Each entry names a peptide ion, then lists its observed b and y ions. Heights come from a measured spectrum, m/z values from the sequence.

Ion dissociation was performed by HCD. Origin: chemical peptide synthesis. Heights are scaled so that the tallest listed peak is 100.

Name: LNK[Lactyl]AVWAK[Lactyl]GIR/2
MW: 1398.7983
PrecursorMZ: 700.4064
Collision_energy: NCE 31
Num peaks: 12
175.119 89 y1
228.134 50 b2
288.203 33 y2
345.224 31 y3
428.250 81 b3
499.287 18 b4
545.341 27 y4
784.435 2 b6
802.457 100 y6
855.472 3 b7
901.525 58 y7
972.562 52 y8

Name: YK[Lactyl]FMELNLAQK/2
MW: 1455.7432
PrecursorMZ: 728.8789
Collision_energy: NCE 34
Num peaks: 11
147.113 40 y1
275.171 16 y2
346.208 24 y3
364.187 80 b2
459.293 22 y4
511.255 29 b3
573.336 21 y5
686.420 22 y6
815.462 28 y7
946.503 41 y8
1093.571 100 y9

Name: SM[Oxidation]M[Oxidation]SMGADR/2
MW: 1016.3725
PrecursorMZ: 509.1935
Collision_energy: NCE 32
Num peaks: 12
175.119 47 y1
235.075 69 b2
290.146 14 y2
361.183 3 y3
382.110 7 b3
392.160 7 y7(2+)
418.204 76 y4
465.678 20 y8(2+)
469.142 10 b4
549.245 43 y5
636.277 100 y6
783.312 86 y7

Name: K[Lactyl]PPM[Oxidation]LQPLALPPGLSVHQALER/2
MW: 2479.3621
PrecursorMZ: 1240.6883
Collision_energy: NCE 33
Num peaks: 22
175.119 7 y1
298.176 8 b2
395.229 6 b3
488.283 4 y4
542.264 8 b4
616.341 4 y5
652.359 8 y12(2+)
655.348 7 b5
753.400 6 y6
783.407 14 b6
852.469 3 y7
939.501 5 y8
1109.606 9 y10
1140.630 7 y21(2+)
1177.665 5 b10
1206.659 8 y11
1303.712 100 y12
1416.796 16 y13
1487.833 13 y14
1600.917 4 y15
1697.970 52 y16
1826.028 6 y17

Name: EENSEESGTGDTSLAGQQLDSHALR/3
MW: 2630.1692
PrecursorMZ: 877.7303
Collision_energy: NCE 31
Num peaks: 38
175.119 99 y1
259.092 56 b2
288.203 24 y2
292.169 2 y5(2+)
349.683 4 y6(2+)
359.240 26 y3
373.135 6 b3
406.225 4 y7(2+)
460.167 24 b4
470.254 5 y8(2+)
496.299 7 y4
562.794 26 y10(2+)
583.331 30 y5
589.210 5 b5
598.313 10 y11(2+)
654.855 2 y12(2+)
698.358 45 y6
718.253 9 b6
805.285 1 b7
811.442 36 y7
834.919 19 y16(2+)
885.442 11 y17(2+)
913.953 49 y18(2+)
939.501 24 y8
957.469 32 y19(2+)
963.354 1 b9
1021.991 30 y20(2+)
1067.559 5 y9
1086.512 2 y21(2+)
1124.581 100 y10
1130.028 12 y22(2+)
1187.049 6 y23(2+)
1195.618 73 y11
1308.702 6 y12
1395.734 5 y13
1496.782 4 y14
1611.808 6 y15
1668.830 2 y16

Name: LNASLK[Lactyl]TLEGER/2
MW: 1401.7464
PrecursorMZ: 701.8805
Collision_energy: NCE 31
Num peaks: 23
175.119 26 y1
228.134 100 b2
299.171 19 b3
304.162 3 y2
350.205 1 b6(2+)
361.183 34 y3
386.203 9 b4
452.740 5 y7(2+)
490.226 17 y4
499.287 5 b5
509.282 9 y8(2+)
550.303 1 b10(2+)
552.798 1 y9(2+)
603.310 24 y5
699.404 2 b6
704.357 63 y6
800.451 4 b7
904.473 57 y7
1017.557 33 y8
1042.578 1 b9
1104.589 37 y9
1175.627 28 y10
1289.670 3 y11

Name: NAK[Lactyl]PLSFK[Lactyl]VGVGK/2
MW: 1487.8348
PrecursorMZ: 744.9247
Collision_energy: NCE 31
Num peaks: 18
147.113 25 y1
186.087 6 b2
204.134 11 y2
303.203 2 y3
360.224 9 y4
386.203 100 b3
447.258 2 y8(2+)
459.293 9 y5
483.256 1 b4
552.327 10 y10(2+)
652.385 6 y11(2+)
659.409 8 y6
806.477 2 y7
893.509 17 y8
1006.593 8 y9
1103.646 70 y10
1303.762 2 y11
1342.737 1 b12

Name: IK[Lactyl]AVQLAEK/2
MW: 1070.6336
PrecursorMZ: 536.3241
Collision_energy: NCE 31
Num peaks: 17
147.113 51 y1
276.155 12 y2
306.689 6 b5(2+)
314.207 39 b2
344.205 2 y6(2+)
347.193 13 y3
363.231 1 b6(2+)
385.245 18 b3
460.277 15 y4
463.271 1 b8(2+)
479.782 20 y8(2+)
484.313 4 b4
588.335 16 y5
612.372 6 b5
687.404 25 y6
758.441 100 y7
958.557 29 y8

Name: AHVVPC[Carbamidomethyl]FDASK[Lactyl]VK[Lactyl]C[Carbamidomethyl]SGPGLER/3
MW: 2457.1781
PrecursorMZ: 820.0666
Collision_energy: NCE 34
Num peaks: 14
175.119 43 y1
209.103 47 b2
286.164 5 y5(2+)
304.162 25 y2
308.172 100 b3
407.240 66 b4
417.246 8 y3
474.267 8 y4
571.320 52 y5
628.341 70 y6
715.373 95 y7
926.419 4 b8
997.456 2 b9
1084.488 3 b10